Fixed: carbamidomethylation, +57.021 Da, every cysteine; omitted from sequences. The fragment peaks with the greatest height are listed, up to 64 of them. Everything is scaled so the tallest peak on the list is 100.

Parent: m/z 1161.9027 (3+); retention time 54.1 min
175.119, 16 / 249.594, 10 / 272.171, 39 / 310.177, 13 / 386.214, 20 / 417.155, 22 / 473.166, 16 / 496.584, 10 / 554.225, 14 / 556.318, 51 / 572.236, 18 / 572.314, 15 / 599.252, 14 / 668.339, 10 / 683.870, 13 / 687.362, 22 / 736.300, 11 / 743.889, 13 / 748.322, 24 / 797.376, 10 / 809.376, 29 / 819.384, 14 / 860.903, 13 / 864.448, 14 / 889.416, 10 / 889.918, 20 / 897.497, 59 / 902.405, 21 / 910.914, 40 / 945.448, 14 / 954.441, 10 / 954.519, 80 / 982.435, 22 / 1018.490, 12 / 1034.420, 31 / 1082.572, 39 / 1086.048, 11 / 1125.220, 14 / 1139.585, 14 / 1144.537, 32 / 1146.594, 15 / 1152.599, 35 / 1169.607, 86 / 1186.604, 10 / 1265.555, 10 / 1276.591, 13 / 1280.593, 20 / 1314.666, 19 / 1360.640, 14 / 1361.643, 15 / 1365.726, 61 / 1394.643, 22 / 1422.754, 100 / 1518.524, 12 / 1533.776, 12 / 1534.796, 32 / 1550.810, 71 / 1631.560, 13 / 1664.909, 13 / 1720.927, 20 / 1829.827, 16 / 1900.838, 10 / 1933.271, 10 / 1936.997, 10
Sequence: (carb)-GMQGPPHPHGIQGGPGSQGIQGPVSQGPLMGLNPR
Estimated confidence: 90%
Close rivals: none close
Chemical formula: C148H235N49O45S2; Precursor mass error: -5.3 ppm; Share of listed intensity explained: 59%; Protein: pre-mRNA 3' end processing protein WDR33 (WDR33, Q9C0J8); Protein positions: 748-782; Residues whose order the peaks leave open: G1-G4, P5-H7, P8-H9, G10-Q12, P15-Q18, P23-V24, P28-L29, G31-L32
Matched peaks: y14 = 1422.754 | y11 = 1169.607 | y9 = 954.519 | y15 = 1550.810 | y13 = 1365.726 | y8 = 897.497 | y5 = 556.318 | b19++ = 910.914 | y2 = 272.171 | y10 = 1082.572 | b17-H2O++ = 809.376 | b7 = 748.322 | b4 = 417.155 | b9 = 982.435 | y6 = 687.362 | b14 = 1394.643 | b19-NH3++ = 902.405 | y3 = 386.214 | b12 = 1280.593 | y17 = 1720.927 | y1 = 175.119 | y15-NH3 = 1533.776 | a9 = 954.441

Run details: organism=Homo sapiens. Recorded for this sample: clinical group: histologically normal; time: adult; material: CD4+ T cells; extract: basic reversed-phase peptide fractionation; method: basic reversed-phase fractionation, LTQ Orbitrap Elite; fraction: 16. Digestion of the proteins employed trypsin. The peptide ions were fragmented by HCD.